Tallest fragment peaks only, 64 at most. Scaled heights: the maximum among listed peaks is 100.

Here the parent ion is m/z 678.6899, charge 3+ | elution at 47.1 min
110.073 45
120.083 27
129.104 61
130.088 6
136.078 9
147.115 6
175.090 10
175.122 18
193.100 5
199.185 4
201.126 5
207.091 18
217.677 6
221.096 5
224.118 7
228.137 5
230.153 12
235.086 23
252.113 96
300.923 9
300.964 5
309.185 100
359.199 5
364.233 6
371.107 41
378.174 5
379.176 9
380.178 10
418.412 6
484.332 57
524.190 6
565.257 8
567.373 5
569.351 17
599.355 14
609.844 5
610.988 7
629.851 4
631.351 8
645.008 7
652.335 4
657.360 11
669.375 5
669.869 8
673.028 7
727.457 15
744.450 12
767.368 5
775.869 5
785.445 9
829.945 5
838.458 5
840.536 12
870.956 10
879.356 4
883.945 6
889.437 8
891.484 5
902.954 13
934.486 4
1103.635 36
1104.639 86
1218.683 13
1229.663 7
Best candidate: TKEM(ox)DEEW(ox)LLKDPIVR [75%]
Neutral mass: 2033.048 Da
Matched peaks:
110.073 45 ?
120.083 27 ?
129.104 61 ?
130.088 6 ?
136.078 9 ?
147.115 6 ?
175.090 10 ?
175.122 18 y1
193.100 5 ?
199.185 4 ?
201.126 5 ?
207.091 18 ?
217.677 6 ?
221.096 5 ?
224.118 7 ?
228.137 5 ?
230.153 12 b2
235.086 23 ?
252.113 96 ?
300.923 9 ?
300.964 5 ?
309.185 100 ?
359.199 5 b3
364.233 6 y6++
371.107 41 ?
378.174 5 ?
379.176 9 ?
380.178 10 ?
418.412 6 ?
484.332 57 y4
524.190 6 ?
565.257 8 ?
567.373 5 ?
569.351 17 y9-H2O++
599.355 14 y5
609.844 5 ?
610.988 7 ?
629.851 4 ?
631.351 8 ?
645.008 7 y15+++
652.335 4 ?
657.360 11 prec-CH4SO+++
669.375 5 ?
669.869 8 ?
673.028 7 ?
727.457 15 y6
744.450 12 ?
767.368 5 ?
775.869 5 b12++
785.445 9 ?
829.945 5 ?
838.458 5 ?
840.536 12 y7
870.956 10 y14-CH4SO++
879.356 4 b7
883.945 6 ?
889.437 8 ?
891.484 5 ?
902.954 13 y14++
934.486 4 ?
1103.635 36 ?
1104.639 86 ?
1218.683 13 ?
1229.663 7 ?

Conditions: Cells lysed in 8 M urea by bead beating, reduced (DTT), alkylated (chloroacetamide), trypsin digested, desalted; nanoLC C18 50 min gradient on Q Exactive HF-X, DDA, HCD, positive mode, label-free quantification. Conditions of this sample: material: bacterial cells; medium: meat simulation medium; time: exponential growth phase. Peptides were generated by digestion with trypsin. The instrument was Q Exactive HF-X, and the fragmentation method was HCD.